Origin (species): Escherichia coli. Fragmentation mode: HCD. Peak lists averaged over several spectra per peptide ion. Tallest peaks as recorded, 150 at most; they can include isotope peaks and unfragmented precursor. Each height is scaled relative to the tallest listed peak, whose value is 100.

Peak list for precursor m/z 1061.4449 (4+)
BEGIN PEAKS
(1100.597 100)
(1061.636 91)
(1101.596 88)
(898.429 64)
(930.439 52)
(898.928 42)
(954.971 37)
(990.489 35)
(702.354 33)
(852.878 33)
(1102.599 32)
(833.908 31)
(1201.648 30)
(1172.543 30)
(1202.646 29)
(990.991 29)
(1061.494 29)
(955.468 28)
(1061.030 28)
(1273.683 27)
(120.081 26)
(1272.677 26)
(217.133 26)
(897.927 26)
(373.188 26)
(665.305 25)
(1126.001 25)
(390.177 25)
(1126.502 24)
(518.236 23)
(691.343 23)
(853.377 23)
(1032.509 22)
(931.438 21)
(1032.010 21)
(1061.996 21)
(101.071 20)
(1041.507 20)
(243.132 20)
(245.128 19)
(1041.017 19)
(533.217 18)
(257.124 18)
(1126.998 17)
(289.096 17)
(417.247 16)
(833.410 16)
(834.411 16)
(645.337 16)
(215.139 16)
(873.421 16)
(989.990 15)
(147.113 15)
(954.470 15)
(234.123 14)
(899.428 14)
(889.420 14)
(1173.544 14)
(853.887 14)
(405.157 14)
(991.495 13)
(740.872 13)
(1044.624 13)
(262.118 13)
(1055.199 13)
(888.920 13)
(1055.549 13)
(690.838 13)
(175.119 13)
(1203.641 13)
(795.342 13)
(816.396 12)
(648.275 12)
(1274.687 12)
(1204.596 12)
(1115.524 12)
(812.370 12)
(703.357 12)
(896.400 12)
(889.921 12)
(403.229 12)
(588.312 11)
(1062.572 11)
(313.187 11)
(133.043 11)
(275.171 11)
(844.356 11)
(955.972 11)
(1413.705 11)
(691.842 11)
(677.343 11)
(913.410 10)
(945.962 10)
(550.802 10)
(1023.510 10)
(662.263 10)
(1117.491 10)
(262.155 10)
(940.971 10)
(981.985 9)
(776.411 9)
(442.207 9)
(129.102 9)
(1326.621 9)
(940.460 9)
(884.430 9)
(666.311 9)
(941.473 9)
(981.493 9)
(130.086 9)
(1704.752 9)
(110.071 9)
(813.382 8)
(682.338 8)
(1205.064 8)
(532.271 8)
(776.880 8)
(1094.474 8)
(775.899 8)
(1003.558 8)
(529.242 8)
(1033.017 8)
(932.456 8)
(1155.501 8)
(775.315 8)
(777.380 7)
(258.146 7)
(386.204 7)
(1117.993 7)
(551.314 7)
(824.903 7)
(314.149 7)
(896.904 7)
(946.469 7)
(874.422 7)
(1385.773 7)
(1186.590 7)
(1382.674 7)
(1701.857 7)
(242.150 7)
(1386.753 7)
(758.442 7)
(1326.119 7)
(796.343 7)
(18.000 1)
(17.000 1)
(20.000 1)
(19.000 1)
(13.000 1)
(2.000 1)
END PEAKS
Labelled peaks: 147.113 y1, 275.171 y2, 403.229 y3, 588.312 y5, 645.337 y6, 702.354 y7, 816.396 y8, 873.421 y9, 930.439 y10, 1115.524 y12, 1172.543 y13, 1704.752 y17, 852.878 y17 2+, 896.400 y18 2+, 1126.001 y22 2+, 262.118 b2, 390.177 b3, 518.236 b4, 665.305 b5, 812.370 b6, 129.102 y1-H2O, 130.086 y1-NH3, 258.146 y2-NH3, 386.204 y3-NH3, 913.410 y10-NH3, 1117.491 y22-NH3 2+, 648.275 b5-NH3, 795.342 b6-NH3, 234.123 a2, 314.149 int GQQ, 373.188 int PFQ, 405.157 int PFC(cam), 442.207 int GQQQ, 533.217 int PFC(cam)Q, 101.071 immonium Q, 120.081 immonium F, 133.043 immonium C(cam), 666.311 b5 isotope, 703.357 y7 isotope, 796.343 b6-NH3 isotope, 813.382 b6 isotope, 853.377 y17 2+ isotope, 853.887 y17 2+ 2nd isotope, 874.422 y9 isotope, 896.904 y18 2+ isotope, 931.438 y10 isotope, 932.456 y10 2nd isotope, 1117.993 y22-NH3 2+ isotope, 1126.502 y22 2+ isotope, 1126.998 y22 2+ 2nd isotope, 1173.544 y13 isotope
Assignment: NFQQFFGDDSPFC(cam)Q(deam)EGSPFQSSPFC(cam)QGGQGGNGGGQQQK
Confidence in the match: likely, 80%
Runners-up: NFQQFFGDDSPFC(cam)QEGSPFQ(deam)SSPFC(cam)QGGQGGNGGGQQQK, unlikely, 15%
Same sequence; the site is what is uncertain.
From protein: Periplasmic serine endoprotease DegP (degP, P0C0V0); Protein positions: 71-109